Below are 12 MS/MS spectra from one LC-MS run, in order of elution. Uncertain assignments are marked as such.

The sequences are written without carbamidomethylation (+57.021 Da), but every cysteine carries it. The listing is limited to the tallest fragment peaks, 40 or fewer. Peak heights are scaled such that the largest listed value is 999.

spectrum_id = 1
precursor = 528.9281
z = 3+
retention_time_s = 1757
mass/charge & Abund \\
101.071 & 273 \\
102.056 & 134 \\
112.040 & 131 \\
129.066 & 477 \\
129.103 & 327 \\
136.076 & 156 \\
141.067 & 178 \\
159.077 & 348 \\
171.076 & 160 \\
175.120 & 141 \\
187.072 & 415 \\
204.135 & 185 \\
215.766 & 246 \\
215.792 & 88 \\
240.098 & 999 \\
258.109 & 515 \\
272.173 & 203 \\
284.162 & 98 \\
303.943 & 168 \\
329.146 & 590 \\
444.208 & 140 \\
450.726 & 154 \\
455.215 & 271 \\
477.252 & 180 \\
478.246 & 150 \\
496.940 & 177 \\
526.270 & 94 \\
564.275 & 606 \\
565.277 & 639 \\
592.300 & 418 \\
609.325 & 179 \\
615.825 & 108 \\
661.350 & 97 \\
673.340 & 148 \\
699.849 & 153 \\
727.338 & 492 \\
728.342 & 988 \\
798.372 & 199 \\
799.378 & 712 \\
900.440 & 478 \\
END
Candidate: WASTPSPATEVEGPR (prob. 0.50)
Neutral mass: 1583.762 Da
Ion assignments:
imm. E 102.056
y1 175.120
y2 272.173
y9++ 478.246
y14++ 699.849
b7 727.338
b8 798.372

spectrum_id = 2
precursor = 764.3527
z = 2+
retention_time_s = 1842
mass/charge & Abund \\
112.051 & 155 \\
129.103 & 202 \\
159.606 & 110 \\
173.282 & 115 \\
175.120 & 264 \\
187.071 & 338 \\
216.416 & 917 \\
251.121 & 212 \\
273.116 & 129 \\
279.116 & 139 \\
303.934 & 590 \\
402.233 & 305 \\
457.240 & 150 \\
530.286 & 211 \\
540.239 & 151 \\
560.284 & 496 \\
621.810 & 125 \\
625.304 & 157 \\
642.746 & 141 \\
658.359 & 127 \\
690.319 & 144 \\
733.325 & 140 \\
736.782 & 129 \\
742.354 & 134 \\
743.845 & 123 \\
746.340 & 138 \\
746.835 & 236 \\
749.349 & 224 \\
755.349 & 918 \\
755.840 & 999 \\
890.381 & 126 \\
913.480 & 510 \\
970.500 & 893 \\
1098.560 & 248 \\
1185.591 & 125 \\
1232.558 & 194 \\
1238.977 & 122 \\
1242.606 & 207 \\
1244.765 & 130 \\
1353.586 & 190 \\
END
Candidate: none found
Neutral mass: 1526.691 Da

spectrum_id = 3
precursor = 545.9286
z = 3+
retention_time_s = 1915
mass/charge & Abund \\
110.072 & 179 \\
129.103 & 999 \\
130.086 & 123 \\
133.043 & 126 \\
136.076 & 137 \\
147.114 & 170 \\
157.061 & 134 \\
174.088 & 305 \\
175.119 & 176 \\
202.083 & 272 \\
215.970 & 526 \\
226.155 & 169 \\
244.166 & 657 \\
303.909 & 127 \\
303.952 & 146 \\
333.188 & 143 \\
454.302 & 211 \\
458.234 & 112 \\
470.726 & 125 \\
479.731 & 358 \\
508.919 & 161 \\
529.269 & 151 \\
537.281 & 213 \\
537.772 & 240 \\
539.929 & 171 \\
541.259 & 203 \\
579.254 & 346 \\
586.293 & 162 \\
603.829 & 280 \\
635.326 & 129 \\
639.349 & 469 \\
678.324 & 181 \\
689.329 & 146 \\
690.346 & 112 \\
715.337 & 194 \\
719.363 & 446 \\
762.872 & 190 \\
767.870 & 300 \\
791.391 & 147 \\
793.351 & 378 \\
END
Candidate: no reliable match
Neutral mass: 1634.764 Da

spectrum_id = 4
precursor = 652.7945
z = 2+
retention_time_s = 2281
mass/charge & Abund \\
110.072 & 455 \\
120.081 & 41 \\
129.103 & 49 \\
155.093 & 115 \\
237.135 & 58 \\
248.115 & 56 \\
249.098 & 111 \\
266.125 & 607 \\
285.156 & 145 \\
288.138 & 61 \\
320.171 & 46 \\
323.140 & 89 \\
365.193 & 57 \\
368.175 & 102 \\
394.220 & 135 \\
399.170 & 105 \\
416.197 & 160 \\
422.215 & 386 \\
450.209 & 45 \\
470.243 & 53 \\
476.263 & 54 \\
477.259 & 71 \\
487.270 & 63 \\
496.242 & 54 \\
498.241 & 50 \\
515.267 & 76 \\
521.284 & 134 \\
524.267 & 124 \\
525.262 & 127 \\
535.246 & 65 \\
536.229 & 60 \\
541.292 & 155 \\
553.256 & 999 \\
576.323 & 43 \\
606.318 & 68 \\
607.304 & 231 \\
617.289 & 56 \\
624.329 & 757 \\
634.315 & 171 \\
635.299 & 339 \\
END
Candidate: HFNFSSSHGER (prob. 0.30)
Neutral mass: 1303.574 Da
Ion assignments:
imm. H 110.072
imm. F 120.081
b3 399.170
y4 498.241

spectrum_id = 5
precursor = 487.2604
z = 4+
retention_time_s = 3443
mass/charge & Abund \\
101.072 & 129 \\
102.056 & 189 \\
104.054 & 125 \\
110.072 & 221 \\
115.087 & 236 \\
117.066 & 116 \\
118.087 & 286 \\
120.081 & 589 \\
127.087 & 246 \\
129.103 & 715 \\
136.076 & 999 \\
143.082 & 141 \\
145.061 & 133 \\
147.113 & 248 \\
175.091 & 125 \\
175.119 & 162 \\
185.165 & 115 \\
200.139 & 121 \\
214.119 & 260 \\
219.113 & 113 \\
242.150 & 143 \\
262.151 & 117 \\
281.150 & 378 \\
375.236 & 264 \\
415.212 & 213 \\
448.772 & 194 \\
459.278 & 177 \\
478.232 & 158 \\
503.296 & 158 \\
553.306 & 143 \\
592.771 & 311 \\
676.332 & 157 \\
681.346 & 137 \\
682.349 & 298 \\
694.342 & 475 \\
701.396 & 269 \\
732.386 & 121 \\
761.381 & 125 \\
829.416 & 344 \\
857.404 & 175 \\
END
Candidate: none found
Neutral mass: 1945.012 Da

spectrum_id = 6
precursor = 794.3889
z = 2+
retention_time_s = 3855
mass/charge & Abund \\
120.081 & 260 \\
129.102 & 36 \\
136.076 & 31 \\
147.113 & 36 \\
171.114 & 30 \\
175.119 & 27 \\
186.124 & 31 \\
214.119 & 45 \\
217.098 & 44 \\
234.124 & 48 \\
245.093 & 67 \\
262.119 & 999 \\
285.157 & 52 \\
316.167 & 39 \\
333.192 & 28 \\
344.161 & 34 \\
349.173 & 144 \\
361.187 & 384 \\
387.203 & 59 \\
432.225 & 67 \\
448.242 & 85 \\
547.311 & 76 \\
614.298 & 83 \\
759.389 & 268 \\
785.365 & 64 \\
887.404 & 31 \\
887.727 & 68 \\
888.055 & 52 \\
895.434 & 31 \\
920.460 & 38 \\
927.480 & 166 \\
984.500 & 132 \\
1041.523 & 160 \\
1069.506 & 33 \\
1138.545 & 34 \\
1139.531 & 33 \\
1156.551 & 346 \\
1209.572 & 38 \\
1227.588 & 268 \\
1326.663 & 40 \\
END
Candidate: no reliable match
Neutral mass: 1586.763 Da

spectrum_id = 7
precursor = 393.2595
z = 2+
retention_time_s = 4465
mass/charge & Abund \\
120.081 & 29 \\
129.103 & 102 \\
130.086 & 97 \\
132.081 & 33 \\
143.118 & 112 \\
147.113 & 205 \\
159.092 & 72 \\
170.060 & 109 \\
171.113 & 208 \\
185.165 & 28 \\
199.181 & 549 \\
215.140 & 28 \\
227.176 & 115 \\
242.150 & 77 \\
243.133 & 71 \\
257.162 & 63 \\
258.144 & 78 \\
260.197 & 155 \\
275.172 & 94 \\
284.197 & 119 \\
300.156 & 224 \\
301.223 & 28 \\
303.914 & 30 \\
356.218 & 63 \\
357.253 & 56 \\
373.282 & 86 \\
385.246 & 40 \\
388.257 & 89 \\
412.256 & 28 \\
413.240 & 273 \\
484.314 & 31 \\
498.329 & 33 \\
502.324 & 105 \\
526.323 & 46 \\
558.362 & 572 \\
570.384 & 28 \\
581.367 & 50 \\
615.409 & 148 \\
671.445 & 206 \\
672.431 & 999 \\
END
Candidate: IGIEIIK (prob. 0.95)
Modifications: none | Cleavages seen: 6 of 6 | Taxon: Mus musculus | Neutral mass: 784.504 Da
Ion assignments:
y1-H2O 129.103
y1-NH3 130.086
a2 143.118
y1 147.113
b2 171.113
int. II-CO 199.181
int. IE-CO 215.140
int. II 227.176
int. IE 243.133
y2 260.197
b3 284.197
int. GIE 300.156
int. IEI 356.218
y3 373.282
a4 385.246
b4 413.240
y4-H2O 484.314
a5 498.329
y4 502.324
b5 526.323
y5 615.409
y6 672.431

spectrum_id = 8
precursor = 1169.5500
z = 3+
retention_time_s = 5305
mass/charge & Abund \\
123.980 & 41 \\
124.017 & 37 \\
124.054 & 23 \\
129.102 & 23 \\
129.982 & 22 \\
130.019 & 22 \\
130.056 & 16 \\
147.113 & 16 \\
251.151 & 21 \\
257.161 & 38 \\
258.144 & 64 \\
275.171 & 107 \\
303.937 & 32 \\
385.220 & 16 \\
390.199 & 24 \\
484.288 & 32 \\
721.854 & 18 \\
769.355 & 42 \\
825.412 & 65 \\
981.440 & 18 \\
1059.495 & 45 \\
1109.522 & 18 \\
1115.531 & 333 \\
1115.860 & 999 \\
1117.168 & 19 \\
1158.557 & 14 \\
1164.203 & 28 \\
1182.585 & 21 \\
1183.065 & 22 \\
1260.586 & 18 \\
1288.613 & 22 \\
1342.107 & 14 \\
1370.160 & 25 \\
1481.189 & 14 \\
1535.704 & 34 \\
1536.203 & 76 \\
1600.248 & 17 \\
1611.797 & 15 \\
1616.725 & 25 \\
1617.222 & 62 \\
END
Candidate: none found
Neutral mass: 3505.628 Da

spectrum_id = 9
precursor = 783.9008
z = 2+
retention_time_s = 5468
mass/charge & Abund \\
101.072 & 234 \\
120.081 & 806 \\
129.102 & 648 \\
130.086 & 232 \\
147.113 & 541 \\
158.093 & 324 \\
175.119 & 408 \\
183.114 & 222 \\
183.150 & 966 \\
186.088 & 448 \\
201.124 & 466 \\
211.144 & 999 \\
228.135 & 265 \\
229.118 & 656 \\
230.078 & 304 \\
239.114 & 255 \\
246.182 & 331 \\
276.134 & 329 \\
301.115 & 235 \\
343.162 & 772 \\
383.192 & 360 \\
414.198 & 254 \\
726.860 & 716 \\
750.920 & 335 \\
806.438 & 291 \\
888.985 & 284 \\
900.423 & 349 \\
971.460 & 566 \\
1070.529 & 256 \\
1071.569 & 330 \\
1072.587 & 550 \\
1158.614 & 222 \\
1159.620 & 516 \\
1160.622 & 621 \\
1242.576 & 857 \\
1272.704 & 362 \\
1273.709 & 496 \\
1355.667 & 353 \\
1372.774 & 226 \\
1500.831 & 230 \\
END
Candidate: no peptide assigned
Neutral mass: 1565.787 Da

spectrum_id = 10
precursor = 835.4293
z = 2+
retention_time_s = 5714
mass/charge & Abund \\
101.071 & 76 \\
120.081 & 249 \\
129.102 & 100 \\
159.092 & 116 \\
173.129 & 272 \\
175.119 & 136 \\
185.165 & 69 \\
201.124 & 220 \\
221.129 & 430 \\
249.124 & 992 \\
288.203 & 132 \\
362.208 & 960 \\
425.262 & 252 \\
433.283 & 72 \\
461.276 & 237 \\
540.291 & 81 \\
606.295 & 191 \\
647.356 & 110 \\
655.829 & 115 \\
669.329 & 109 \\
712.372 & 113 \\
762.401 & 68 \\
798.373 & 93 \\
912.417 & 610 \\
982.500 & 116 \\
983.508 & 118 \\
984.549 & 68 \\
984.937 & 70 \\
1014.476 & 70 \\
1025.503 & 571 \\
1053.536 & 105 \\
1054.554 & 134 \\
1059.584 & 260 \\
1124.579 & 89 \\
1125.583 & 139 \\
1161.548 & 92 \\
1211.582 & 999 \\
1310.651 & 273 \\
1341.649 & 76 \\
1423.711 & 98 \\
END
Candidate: unassigned
Neutral mass: 1668.844 Da

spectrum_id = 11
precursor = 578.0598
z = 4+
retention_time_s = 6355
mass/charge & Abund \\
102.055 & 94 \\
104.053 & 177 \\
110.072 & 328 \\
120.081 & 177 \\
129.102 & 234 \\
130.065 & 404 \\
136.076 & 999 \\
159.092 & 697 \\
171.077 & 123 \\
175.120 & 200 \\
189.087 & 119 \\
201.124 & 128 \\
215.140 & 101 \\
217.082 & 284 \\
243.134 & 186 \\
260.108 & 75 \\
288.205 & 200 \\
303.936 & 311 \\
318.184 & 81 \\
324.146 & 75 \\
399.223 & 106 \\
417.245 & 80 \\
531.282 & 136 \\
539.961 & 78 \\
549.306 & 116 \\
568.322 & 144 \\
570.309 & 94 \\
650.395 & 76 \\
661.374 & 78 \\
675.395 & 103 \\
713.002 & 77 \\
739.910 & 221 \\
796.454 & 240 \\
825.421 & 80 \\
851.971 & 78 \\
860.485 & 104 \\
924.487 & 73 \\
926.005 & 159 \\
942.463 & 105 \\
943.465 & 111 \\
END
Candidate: no reliable match
Neutral mass: 2308.210 Da

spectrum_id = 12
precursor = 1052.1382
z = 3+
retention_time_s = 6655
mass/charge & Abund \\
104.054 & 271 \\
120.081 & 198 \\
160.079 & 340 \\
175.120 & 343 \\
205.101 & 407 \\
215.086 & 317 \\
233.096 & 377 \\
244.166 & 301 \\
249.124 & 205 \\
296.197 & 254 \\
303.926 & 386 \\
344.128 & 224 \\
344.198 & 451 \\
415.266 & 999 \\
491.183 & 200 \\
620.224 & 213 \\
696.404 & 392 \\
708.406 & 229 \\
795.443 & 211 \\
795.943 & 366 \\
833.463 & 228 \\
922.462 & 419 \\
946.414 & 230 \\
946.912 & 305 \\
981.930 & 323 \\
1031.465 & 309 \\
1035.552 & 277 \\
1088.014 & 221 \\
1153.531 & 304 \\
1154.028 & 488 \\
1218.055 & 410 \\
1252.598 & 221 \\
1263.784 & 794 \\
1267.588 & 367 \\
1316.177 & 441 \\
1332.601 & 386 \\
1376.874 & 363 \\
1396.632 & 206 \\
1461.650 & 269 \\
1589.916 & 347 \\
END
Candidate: no confident match
Neutral mass: 3153.393 Da

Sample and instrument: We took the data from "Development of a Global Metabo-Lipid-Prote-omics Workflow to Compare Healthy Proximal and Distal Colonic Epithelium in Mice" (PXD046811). The material is from Mus musculus. Sample details: genotype: wild type; health: healthy. Peptides were generated by digestion with trypsin. Precursors were fragmented using HCD; instrument: Q Exactive HF-X.